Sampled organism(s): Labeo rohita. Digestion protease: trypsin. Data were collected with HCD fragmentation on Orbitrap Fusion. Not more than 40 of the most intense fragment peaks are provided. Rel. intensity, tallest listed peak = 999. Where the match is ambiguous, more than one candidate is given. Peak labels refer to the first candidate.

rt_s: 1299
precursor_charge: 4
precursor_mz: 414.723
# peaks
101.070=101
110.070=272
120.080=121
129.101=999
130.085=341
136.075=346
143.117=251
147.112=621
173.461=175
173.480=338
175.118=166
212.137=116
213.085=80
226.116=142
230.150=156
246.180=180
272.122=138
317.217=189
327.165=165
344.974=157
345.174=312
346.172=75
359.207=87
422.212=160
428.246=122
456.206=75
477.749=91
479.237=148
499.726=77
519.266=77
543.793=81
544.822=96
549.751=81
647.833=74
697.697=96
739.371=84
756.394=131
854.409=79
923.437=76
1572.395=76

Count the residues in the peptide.
Length: 14 residues.

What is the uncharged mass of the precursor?
Neutral mass: 1654.863 Da; formula: (m/z − 1.00728) × 4.

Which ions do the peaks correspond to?
147.112  y1 +K
246.180  y2 +V
317.217  y3 +A
543.793  y9++
230.150  b2 +TK
345.174  b3 +D
477.749  b8++
129.101  y1-H2O
130.085  y1-NH3
428.246  y4-NH3
647.833  y11-NH3++
212.137  b2-H2O
327.165  b3-H2O
739.371  internal PQLRDE
101.070  Imm-Q

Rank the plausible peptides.
TKDPQLRDEQQAVK - almost certain

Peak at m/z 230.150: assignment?
What appears at m/z 230.150 is b2, namely the first 2 residues (TK), charge 1+.

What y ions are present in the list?
y1, y2, y3 and y9.

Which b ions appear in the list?
b2, b3 and b8.